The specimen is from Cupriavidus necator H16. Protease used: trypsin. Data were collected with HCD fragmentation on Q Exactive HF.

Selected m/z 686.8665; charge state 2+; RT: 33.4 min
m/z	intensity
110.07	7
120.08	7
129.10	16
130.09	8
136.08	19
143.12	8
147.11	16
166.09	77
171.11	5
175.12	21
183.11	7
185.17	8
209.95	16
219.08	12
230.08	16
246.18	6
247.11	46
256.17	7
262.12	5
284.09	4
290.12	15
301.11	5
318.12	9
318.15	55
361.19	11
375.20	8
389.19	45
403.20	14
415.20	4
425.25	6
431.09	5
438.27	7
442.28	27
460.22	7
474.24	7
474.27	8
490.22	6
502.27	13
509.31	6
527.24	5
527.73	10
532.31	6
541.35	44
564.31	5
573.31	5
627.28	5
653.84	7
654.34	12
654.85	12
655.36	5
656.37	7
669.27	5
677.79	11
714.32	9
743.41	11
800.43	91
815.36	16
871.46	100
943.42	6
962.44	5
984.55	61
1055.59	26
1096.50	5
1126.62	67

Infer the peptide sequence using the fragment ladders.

At charge 2+, a precursor m/z of 686.8665 gives a neutral mass of 1371.718 Da.

y ions read from the C-terminal end; the starting point is water plus a proton (19.018):
y1 175.12: +156.10 = R
y? 442.28: +267.16 = a gap, left open
y? 541.35: +99.07 = V
y? 656.37: +115.02 = D
y? 743.41: +87.04 = S
y? 800.43: +57.02 = G
y? 871.46: +71.03 = A
y? 984.55: +113.09 = L/I
y? 1055.59: +71.04 = A
y? 1126.62: +71.03 = A
From the last y ion to the whole peptide (MH+): 246.11 = a gap that fits M(+15.99) + V (order open)

The b ladder begins at 1.007 (a proton) and is read from the N-terminus:
b2 247.11: +246.10 = a gap that fits M(+15.99) + V (order open)
b3 318.15: +71.04 = A
b4 389.19: +71.04 = A
b5 502.27: +113.08 = L/I
b6 573.31: +71.04 = A

Sequence with mass gaps: {246.10}AALAGSDV{267.16}R. I and L are not distinguished.

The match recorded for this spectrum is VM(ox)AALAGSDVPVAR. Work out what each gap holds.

VM(ox) weighs 246.104, for the gap of 246.10.
PVA weighs 267.158, for the gap of 267.16.
Total: 1371.718 Da calculated, 1371.718 Da from the precursor.

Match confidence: secure, 99%
Fragment annotation: 175.12 = y1, 442.28 = y4, 541.35 = y5, 656.37 = y6, 743.41 = y7, 800.43 = y8, 871.46 = y9, 984.55 = y10, 1055.59 = y11, 1126.62 = y12, 247.11 = b2, 318.15 = b3, 389.19 = b4, 502.27 = b5, 573.31 = b6, 425.25 = y4-NH3, 183.11 = b2-CH4SO, 438.27 = b5-CH4SO, 509.31 = b6-CH4SO, 361.19 = a4, 474.27 = a5, 143.12 = internal VA-CO, 171.11 = internal VA, 219.08 = internal M(ox)A, 256.17 = internal AAL, 290.12 = internal M(ox)AA, 403.20 = internal M(ox)AAL